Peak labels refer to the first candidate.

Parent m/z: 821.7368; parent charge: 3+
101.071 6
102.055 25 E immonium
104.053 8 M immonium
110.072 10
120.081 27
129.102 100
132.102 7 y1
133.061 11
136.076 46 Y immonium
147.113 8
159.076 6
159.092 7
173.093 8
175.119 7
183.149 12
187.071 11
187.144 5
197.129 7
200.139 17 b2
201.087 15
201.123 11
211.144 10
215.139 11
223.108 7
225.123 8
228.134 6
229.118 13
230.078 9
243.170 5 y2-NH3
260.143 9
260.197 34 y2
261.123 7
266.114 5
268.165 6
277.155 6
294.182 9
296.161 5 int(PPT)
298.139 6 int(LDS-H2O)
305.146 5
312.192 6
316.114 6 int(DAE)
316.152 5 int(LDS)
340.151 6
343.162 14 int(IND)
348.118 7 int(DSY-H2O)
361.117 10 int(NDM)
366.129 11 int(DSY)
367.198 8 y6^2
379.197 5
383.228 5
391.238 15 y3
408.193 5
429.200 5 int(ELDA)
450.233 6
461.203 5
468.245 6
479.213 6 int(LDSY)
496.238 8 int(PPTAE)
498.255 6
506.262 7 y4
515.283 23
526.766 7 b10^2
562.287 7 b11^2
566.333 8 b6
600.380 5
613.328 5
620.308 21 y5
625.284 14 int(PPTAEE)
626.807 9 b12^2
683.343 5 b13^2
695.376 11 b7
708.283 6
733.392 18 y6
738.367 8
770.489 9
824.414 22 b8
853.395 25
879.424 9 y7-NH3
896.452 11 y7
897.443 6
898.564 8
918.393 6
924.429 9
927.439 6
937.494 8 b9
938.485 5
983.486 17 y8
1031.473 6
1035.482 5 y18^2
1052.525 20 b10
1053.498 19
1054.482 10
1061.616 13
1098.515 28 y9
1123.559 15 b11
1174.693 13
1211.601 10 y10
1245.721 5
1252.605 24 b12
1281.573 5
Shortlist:
1. KAPPTAEELDAELDSYINDMKI [high]
PTMs: none | Formula: C107H171N25O39S | Calculated mass: 2462.1887 Da | Error: -0.0 ppm | Intensity explained: 46% | Bonds covered: 18 of 21 | From protein: LD24793p (Ref1, Q9V3E7) | Residues: 245-266 | Protein's organism: Drosophila melanogaster | Order taken from the database: K1-A2, T5-A6

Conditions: Sample origin: Drosophila melanogaster. Proteins were subjected to digestion with trypsin. Fragmentation by HCD; spectra measured on Q Exactive.